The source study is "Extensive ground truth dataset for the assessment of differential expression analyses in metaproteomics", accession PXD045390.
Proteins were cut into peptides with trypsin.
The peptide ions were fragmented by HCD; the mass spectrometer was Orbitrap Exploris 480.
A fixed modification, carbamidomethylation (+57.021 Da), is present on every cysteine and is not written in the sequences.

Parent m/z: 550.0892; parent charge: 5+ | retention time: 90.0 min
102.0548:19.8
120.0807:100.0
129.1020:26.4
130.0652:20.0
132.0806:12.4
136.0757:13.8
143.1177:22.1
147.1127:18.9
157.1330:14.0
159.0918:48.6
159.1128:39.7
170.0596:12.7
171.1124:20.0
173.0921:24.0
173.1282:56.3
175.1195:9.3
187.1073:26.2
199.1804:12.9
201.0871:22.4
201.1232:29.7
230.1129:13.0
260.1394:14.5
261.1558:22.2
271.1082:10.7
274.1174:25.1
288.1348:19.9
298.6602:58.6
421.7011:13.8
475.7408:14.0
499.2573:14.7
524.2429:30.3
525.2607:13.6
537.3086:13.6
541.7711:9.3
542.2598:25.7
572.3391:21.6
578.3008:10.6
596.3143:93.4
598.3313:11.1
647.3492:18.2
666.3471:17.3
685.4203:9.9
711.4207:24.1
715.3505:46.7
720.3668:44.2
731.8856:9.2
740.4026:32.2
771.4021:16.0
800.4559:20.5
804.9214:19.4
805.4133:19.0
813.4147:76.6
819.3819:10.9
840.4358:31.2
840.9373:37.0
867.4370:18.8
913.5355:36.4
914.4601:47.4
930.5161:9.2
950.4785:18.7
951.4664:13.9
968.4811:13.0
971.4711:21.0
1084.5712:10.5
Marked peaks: y(1) +K 147.1127, y(5) 499.2573, y(6) +P 596.3143, y(6) 2+ 298.6602, y(12) 2+ 647.3492, y(14) 2+ +SV 740.4026, y(15) 2+ +E 804.9214, y(16) 2+ +A 840.4358, b(2) +TV 201.1232, b(5) +DHA 524.2429, b(7) +PV 720.3668, b(8) +F 867.4370, b(9) +T 968.4811, y(1)-H2O 129.1020, y(6)-H2O 578.3008, y(14)-NH3 2+ 731.8856, b(9)-H2O 950.4785, b(9)-H2O 2+ 475.7408, a(2) 173.1282, imm E 102.0548, imm F 120.0807, y(16) 2+ isotope 840.9373
Best match: TVDHAPVFTVAESVALRDEIPGGHTK
Posterior probability: 0.90
Other possibilities: none found
Elemental formula: C121H192N34O39 | Backbone bonds with an ion: 12 of 25 | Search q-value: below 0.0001 | Observed mass: 2745.410 Da | Order not shown by the fragments: T1-V2, D3-A5, P6-V7, S13-V14, A15-I20, G22-T25
Apparently also in the isolation window: SVLDLPSGALK, charge 2, m/z 550.32; its peaks: b(2) 187.1073, y(6) 572.3391, y(7) 685.4203, y(8) 800.4559, y(9) 913.5355